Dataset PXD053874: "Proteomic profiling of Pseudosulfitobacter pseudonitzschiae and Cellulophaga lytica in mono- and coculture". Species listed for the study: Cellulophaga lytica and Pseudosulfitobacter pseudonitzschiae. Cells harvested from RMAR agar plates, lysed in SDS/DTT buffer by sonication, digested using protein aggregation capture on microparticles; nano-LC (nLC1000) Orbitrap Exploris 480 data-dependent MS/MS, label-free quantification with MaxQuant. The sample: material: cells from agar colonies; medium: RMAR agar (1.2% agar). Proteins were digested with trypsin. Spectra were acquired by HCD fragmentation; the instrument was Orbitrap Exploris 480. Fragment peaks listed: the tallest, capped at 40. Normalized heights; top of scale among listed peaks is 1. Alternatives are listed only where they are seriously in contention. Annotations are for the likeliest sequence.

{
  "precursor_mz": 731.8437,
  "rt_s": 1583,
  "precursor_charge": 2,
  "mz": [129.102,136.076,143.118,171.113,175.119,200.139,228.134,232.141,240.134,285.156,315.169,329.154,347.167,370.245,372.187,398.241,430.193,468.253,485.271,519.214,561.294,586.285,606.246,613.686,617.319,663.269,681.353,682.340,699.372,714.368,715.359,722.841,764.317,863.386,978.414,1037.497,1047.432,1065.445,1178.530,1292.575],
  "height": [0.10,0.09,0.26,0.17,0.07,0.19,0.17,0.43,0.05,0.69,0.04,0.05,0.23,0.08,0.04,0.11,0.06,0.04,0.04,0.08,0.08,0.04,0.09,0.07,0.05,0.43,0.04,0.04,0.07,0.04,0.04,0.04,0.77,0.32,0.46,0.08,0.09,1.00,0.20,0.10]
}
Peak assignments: 175.119 [y1 +R], 232.141 [y2 +G], 347.167 [y3 +N[+0.9840]], 519.214 [y5 +GD], 606.246 [y6 +S], 663.269 [y7 +G], 764.317 [y8 +T], 863.386 [y9 +V], 978.414 [y10 +D], 1065.445 [y11 +S], 1178.530 [y12 +L], 1292.575 [y13 +N], 171.113 [b2 +GI], 285.156 [b3 +N], 398.241 [b4 +L], 485.271 [b5 +S], 699.372 [b7 +DV], 1047.432 [y11-H2O], 681.353 [b7-H2O], 682.340 [b7-NH3], 143.118 [a2], 370.245 [a4], 722.841 [p-H2O²⁺], 200.139 [IN-CO internal], 228.134 [IN internal], 315.169 [NLS internal], 430.193 [NLSD internal]
ID: GINLSDVTGSGDN[+0.9840]GR
Match confidence: near certain
Mass error: +2.2 ppm
Matched intensity: 89%
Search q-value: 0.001
Taxon: Cellulophaga lytica
Observed mass: 1461.673 Da
Order not shown by the fragments: G1-I2, G11-D12